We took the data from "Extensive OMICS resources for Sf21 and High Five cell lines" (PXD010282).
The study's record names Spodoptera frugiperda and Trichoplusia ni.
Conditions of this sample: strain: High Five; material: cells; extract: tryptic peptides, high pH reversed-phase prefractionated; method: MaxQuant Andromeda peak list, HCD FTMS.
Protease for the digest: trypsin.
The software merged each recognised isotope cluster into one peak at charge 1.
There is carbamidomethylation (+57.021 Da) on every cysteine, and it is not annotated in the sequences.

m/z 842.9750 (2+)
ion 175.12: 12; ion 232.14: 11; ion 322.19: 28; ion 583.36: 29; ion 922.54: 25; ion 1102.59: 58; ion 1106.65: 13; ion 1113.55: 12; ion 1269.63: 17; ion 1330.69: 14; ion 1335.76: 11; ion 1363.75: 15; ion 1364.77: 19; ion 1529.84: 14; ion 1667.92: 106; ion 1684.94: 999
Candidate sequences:
1) RVVVEPLELAQEFR	probable
Mods: none
Calculated monoisotopic mass: 1683.9308 Da
Error: +2.8 ppm
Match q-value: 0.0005
Stretches of unproven order: R1-V3, V4-E5, P6-E8, L9-A10, Q11-E12
Explained peaks:
m/z 175.12: y1 +R
m/z 322.19: y2 +F
m/z 1102.59: y9
m/z 1330.69: y11 +VE
m/z 583.36: b5
m/z 922.54: b8 +PLE
m/z 1106.65: b10 +LA
m/z 1363.75: b12 +QE
m/z 1335.76: a12
m/z 1684.94: precursor
m/z 1364.77: b12 iso1